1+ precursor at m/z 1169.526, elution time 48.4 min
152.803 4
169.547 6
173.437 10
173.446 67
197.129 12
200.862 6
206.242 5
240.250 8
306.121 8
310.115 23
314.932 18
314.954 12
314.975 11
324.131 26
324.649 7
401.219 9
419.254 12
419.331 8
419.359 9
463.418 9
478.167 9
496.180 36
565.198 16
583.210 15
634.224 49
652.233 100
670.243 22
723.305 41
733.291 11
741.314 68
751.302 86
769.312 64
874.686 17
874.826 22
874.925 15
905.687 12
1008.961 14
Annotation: b7-H2O 652.233, b8-H2O 751.302, a8 741.314, b8 769.312, b5 496.180, b3 324.131, int(HGD) 310.115, b7 670.243, b6-H2O 565.198, b6 583.210, int(VP) 197.129, y3 401.219, b5-H2O 478.167
Likeliest peptide: GEHGDSSVPVW - high, 99%
Modifications: none; Explained intensity: 56%; Bond coverage: 5 of 10; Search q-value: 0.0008; Order taken from the database: G1-H3, G4-D5, P9-W11

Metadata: Derived from Homo sapiens. The workflow contained no protease digestion step. Measured on Orbitrap Fusion.